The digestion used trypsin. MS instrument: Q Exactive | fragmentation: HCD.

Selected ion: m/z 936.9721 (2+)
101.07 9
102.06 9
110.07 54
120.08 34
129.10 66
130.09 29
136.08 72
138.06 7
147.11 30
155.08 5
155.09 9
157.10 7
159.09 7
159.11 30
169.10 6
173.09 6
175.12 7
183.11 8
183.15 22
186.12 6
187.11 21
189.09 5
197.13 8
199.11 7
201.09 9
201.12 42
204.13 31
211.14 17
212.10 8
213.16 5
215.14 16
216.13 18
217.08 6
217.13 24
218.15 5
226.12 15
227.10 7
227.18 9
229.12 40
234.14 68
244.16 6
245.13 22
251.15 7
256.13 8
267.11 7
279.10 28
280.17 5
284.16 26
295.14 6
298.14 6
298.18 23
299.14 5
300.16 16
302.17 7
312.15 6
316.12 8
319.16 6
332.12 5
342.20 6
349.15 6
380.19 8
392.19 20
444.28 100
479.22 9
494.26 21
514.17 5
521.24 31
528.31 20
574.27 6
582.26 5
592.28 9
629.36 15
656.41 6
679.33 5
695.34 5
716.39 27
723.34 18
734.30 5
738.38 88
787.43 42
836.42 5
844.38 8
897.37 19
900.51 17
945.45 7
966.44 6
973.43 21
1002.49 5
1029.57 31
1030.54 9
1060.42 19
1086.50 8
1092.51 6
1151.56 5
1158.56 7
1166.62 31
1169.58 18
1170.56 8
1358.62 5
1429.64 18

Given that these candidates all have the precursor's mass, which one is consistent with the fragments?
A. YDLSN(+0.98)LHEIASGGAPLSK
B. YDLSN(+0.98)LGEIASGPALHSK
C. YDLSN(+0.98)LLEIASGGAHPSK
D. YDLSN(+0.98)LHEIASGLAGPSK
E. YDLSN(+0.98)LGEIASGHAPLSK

Best fit: A

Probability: 95%
Annotation:
102.06: immonium E
110.07: immonium H
129.10: y1-H2O
130.09: y1-NH3
136.08: immonium Y
147.11: y1
216.13: y2-H2O
226.12: int. GAP
234.14: y2
279.10: b2
280.17: int. PLS-H2O
298.18: int. PLS
380.19: int. LHE
444.28: y4
629.36: y7
716.39: y8
787.43: y9
844.38: b7
900.51: y10
973.43: b8
1029.57: y11
1086.50: b9
1166.62: y12
1358.62: b13
1429.64: b14